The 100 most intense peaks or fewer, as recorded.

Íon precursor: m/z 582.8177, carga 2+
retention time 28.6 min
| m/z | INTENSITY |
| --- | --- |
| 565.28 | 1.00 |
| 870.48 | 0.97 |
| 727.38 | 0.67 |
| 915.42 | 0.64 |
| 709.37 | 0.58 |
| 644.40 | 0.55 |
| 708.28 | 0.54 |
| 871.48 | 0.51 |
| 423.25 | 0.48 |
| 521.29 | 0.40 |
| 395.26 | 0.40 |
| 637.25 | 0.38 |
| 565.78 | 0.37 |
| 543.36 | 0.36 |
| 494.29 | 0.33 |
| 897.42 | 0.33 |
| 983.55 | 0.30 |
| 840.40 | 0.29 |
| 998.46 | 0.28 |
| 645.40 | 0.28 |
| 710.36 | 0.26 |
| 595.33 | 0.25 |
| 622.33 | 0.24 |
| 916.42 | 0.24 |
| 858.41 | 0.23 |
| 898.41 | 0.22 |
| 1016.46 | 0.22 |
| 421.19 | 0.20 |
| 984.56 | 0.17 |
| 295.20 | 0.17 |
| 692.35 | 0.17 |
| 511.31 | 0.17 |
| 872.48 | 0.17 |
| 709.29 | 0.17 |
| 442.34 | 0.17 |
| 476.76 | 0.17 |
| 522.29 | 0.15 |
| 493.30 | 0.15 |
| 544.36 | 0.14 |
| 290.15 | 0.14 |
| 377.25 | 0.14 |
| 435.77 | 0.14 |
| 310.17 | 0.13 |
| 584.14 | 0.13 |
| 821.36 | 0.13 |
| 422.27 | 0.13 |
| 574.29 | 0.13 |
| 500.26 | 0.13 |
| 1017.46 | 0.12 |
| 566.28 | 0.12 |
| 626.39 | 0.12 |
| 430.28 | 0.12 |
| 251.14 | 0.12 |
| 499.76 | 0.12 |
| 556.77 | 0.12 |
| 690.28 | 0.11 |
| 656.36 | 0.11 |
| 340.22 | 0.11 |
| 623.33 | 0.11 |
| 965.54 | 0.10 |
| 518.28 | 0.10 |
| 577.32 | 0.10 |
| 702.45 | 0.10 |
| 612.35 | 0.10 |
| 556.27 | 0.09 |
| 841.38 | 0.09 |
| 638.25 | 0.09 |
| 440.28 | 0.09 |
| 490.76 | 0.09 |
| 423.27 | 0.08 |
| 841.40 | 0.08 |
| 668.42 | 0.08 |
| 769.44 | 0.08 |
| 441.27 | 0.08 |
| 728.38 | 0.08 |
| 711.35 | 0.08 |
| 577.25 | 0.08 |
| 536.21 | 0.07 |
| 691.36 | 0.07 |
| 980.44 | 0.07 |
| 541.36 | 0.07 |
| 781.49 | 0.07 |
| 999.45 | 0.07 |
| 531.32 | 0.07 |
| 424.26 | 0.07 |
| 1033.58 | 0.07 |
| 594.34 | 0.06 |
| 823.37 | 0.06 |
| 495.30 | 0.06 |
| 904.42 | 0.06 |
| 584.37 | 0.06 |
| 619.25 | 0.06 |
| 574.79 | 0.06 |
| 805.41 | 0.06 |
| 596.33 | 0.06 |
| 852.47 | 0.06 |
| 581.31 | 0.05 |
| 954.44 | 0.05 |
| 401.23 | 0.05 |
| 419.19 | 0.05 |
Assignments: y2 (295.20) | y3 (424.26) | b4 (430.28) | y4 (521.29) | y4 isotope (522.29) | b5 (543.36) | b5 isotope (544.36) | y5 (622.33) | y5 isotope (623.33) | b6-H2O (626.39) | b6 (644.40) | b6 isotope (645.40) | b8-H2O (852.47) | b8 (870.48) | b8 isotope (871.48) | b9-H2O (965.54) | b9 (983.55) | b9 isotope (984.56) | y9 (1033.58)
Best hit: MAKVLTPELY
P(correct): 0.99
Chemical formula: C54H89N11O15S
Source protein: Creatine kinase B-type (CKB, P12277)
Taxon: Homo sapiens
Cleavage: one end was not made by the enzyme

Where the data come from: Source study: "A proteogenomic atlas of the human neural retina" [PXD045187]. Sample: Homo sapiens. Sample details: material: neural retina; clinical group: healthy (no visual impairment). Protein cleavage by chymotrypsin. Spectra were acquired on timsTOF Pro 2. The fragment scans are low resolution (about ±0.5 m/z).